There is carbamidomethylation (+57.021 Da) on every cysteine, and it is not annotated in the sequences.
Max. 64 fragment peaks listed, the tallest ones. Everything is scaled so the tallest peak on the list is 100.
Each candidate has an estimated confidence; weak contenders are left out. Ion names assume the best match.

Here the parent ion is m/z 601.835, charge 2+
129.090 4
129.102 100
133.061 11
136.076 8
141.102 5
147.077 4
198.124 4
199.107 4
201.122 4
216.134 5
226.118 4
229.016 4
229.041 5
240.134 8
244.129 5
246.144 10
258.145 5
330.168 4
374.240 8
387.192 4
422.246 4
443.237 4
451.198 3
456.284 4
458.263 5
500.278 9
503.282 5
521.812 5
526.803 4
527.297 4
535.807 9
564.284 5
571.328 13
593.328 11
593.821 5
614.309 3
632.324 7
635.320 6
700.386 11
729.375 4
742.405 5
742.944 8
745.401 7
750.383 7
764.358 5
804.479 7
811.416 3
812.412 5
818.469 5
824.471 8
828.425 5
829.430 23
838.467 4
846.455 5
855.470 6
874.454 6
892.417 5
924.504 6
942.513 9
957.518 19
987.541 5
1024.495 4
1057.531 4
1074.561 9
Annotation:
b(7)+ 829.430
b(8)+ 957.518
b(6)+ 700.386
y(1)+ 133.061
y(2)+ 246.144
y(9)+ 1074.561
b(9)++ 535.807
y(3)+ 374.240
y(6)+ 745.401
y(5)+ 632.324
y(7)+ 874.454
y(4)+ 503.282
b(4)+ 458.263
b(2)+ 216.134
y(8)+ 987.541
y(9)-NH3+ 1057.531
b(9)-H2O++ 526.803
b(2)-H2O+ 198.124
int. SLE 330.168
b(2)-NH3+ 199.107
b(9)-NH3++ 527.297
b(7)-H2O+ 811.416
y(5)-H2O+ 614.309
Peptide call: KSLEIEEKIN
Certainty: confident, 99%
Calculated monoisotopic mass: 1201.6554 Da
Backbone bonds with an ion: 9 of 9
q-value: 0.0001
Order not shown by the fragments: none

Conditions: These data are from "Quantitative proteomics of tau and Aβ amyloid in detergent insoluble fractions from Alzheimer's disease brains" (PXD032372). Sample organism: Homo sapiens. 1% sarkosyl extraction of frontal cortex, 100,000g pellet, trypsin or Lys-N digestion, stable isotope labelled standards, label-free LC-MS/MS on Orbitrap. Sample conditions: material: frontal cortex; clinical group: Alzheimer's disease. Protein digestion was performed with Lys-N. For these measurements the instrument was Orbitrap Eclipse and fragmentation was done by HCD.